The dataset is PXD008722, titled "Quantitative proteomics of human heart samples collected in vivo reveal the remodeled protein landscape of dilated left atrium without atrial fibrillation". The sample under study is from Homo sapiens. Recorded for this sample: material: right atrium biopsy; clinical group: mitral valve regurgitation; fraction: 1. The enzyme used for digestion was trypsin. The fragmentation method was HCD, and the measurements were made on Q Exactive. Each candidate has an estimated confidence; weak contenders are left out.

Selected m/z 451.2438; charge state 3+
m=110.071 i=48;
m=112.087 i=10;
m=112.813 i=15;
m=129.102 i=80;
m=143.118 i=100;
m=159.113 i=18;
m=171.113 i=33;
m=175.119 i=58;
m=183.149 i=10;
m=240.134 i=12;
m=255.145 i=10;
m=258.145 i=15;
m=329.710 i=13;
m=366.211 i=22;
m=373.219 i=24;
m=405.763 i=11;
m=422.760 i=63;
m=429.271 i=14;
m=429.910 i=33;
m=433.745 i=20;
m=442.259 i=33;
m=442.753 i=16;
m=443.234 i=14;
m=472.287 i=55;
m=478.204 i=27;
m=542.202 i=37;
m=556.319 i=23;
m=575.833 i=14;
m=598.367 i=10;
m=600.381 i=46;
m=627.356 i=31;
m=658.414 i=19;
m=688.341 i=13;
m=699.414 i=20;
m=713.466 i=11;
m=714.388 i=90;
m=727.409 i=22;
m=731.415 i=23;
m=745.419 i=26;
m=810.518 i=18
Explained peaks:
  110.071 imm. H
  112.087 imm. R-NH3
  175.119 y1+
  255.145 y2-NH3+
  373.219 y3+
  405.763 y7++
  429.910 parent-CH4SO+++
  472.287 y4+
  478.204 b4-CH4SO+
  542.202 b4+
  600.381 y5+
  688.341 b6-CH4SO+
  713.466 y6+
  810.518 y7+
Sequences that fit:
1. HM[Oxidation]QEPLKVTPR: 0.99
PTMs: oxidation on M2 | Elemental formula: C58H98N18O17S | Backbone bonds with an ion: 6 of 10 | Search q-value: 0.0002 | Organism: Homo sapiens | Observed mass: 1350.710 Da | Order not fixed by the main ion series: H1-E4, T9-P10
Apparently also in the isolation window: GLSAIRER (2+, m/z 451.26): b2+ 171.113, b3+ 258.145, b6+ 598.367, b7+ 727.409, y6+ 731.415